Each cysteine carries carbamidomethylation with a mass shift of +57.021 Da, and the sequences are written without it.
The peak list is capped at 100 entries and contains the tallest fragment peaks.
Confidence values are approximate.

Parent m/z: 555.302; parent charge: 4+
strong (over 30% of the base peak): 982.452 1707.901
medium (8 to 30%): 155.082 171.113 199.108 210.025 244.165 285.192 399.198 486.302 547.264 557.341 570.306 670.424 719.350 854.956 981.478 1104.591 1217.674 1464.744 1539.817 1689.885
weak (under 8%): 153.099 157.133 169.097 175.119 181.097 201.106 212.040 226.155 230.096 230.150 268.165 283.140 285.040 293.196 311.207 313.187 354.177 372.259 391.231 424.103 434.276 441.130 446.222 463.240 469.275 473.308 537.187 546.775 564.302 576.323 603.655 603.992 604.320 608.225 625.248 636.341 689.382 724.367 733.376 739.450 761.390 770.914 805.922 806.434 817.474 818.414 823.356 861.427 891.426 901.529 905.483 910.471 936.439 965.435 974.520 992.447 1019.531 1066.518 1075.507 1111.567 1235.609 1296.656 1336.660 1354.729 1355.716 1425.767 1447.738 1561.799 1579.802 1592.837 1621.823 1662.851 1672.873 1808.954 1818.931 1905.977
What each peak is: 226.155 (y2-H2O) | 244.165 (y2) | 283.140 (int PAN) | 285.192 (a4) | 313.187 (b4) | 354.177 (int PANA) | 372.259 (y3) | 446.222 (int TEKS) | 473.308 (y4) | 603.655 (y17³⁺) | 603.992 (y17³⁺ isotope) | 604.320 (int PANAHL) | 689.382 (y6) | 805.922 (y15²⁺) | 817.474 (y7) | 1104.591 (y10) | 1217.674 (y11) | 1354.729 (y12) | 1425.767 (y13) | 1539.817 (y14) | 1592.837 (y15-H2O) | 1689.885 (y16-H2O) | 1707.901 (y16) | 1808.954 (y17) | 1905.977 (y18)
Assignment: AGAIPTPANAHLGTEKSETKPK (confident, 99%)
Elemental formula: C96H160N28O32; Calculated mass: 2217.1753 Da; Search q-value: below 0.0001; Neutral mass: 2217.179 Da; Residues the ladder does not order: A1-I4, G13-E15, S17-E18, P21-K22

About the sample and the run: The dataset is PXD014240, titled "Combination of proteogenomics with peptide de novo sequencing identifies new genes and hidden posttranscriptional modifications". The sample comes from Sordaria macrospora. Conditions of this sample: strain: R19027 (wild type); genotype: wild type; genome: PRJNA391581; material: mycelium; time: 7 days; medium: BMM liquid medium; method: trypsin digestion, pH 8. Digestion protease: trypsin.